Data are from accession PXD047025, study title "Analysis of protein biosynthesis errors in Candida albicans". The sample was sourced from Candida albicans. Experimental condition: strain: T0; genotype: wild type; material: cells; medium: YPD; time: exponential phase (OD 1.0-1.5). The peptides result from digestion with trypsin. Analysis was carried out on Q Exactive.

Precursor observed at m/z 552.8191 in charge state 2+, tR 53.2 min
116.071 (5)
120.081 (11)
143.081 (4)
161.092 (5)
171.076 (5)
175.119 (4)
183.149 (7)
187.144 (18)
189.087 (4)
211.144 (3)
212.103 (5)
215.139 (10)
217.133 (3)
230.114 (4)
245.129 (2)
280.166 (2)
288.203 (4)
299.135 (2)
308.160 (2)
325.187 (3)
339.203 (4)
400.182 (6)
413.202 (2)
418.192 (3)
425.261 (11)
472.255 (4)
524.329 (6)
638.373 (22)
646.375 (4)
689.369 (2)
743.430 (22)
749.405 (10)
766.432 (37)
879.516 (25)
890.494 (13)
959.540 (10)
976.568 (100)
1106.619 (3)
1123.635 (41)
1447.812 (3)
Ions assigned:
646.375: y6
743.430: y7 +P
890.494: y8 +F
215.139: b2 +TL
187.144: a2
120.081: immonium F
Call: TLFPSVEIAK (0.90)
Elemental formula: C52H85N11O15; Theoretical neutral mass: 1103.6227 Da; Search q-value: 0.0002; Protein: Large ribosomal subunit protein uL23m (MRP20, A0A1D8PCJ1); Protein's organism: Candida albicans